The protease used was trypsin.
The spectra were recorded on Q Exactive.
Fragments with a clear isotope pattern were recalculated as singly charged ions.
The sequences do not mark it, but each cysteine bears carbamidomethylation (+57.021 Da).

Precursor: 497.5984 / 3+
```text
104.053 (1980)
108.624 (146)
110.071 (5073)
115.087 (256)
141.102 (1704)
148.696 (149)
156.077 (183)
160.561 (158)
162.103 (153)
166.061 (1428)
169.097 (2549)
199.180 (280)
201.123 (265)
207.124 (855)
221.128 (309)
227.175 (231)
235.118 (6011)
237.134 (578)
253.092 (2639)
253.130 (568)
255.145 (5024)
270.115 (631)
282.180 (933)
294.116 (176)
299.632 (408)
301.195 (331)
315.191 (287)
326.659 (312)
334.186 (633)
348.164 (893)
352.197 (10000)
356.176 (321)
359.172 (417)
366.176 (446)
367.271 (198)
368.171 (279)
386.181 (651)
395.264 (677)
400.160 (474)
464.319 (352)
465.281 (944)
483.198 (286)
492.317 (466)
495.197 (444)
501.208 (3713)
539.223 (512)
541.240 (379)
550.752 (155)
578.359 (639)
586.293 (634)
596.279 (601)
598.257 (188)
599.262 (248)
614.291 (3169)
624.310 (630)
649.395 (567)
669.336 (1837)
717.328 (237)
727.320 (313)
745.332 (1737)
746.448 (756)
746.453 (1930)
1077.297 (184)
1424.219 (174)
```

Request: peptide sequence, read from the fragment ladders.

The neutral mass calculated from the precursor m/z 497.5984 and charge 3+ is 1489.773 Da.

We read the y series from the C-terminus, starting from water plus a proton (19.018):
y2 255.145: +236.127 = possibly H + V
y3 352.197: +97.052 = P
y4 465.281: +113.084 = L/I
y5 578.359: +113.078 = L/I
y6 649.395: +71.036 = A
y7 746.453: +97.058 = P
End of the y ladder to MH+: 744.33 = a gap of unknown composition

b ions: N-terminus first, starting mass one proton (1.007):
b 386.181: +385.174 = a gap of unknown composition
b 501.208: +115.027 = D
b 614.291: +113.083 = L/I
b 745.332: +131.041 = M

Together the steps give <385.174>DLMPALLP<236.127>, with each open stretch written as its mass. L stands for leucine or isoleucine, which have the same mass.

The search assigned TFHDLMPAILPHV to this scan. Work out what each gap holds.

TFH weighs 385.175, for the gap of 385.174.
HV weighs 236.127, for the gap of 236.127.
Whole peptide: calculated 1489.775 Da, measured 1489.773.

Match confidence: near certain
Marked peaks: 104.053 = Imm-M, 110.071 = Imm-H, 141.102 = int. PA-CO, 169.097 = int. PA, 199.180 = int. IL-CO, 207.124 = int. PH-CO, 221.128 = a2, 227.175 = int. IL, 235.118 = int. PH, 237.134 = y2-H2O, 253.092 = int. HD, 255.145 = y2, 282.180 = int. PAI, 334.186 = y3-H2O, 352.197 = y3, 366.176 = int. HDL, 368.171 = b3-H2O, 386.181 = b3, 395.264 = int. PAIL, 400.160 = int. FHD, 465.281 = y4, 483.198 = b4-H2O, 492.317 = int. PAILP, 501.208 = b4, 578.359 = y5, 586.293 = a5, 596.279 = b5-H2O, 614.291 = b5, 649.395 = y6, 727.320 = b6-H2O, 745.332 = b6, 746.453 = y7